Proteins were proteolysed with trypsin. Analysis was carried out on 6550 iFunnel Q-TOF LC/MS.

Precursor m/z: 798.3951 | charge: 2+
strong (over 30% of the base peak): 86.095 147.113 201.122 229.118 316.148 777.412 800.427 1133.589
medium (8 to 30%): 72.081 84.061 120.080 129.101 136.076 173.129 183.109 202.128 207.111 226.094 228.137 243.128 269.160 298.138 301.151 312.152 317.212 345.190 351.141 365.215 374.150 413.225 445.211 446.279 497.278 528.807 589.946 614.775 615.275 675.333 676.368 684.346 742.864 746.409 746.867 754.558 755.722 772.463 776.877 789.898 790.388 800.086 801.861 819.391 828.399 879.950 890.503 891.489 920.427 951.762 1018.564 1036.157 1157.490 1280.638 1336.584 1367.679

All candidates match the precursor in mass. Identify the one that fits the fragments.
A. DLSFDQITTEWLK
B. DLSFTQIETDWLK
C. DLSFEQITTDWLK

Select A (DLSFDQITTEWLK).

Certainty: near certain
Labelled peaks: 86.095 imm. L/I, 120.080 imm. F, 129.101 y1-18, 147.113 y1, 201.122 a2, 229.118 b2, 298.138 b3-18, 316.148 b3, 445.211 b4-18, 446.279 y3, 675.333 y11-18^2, 676.368 y5, 684.346 y11^2, 777.412 y6, 789.898 p-17^2, 819.391 b7, 890.503 y7, 920.427 b8, 1018.564 y8, 1133.589 y9, 1280.638 y10, 1336.584 b11, 1367.679 y11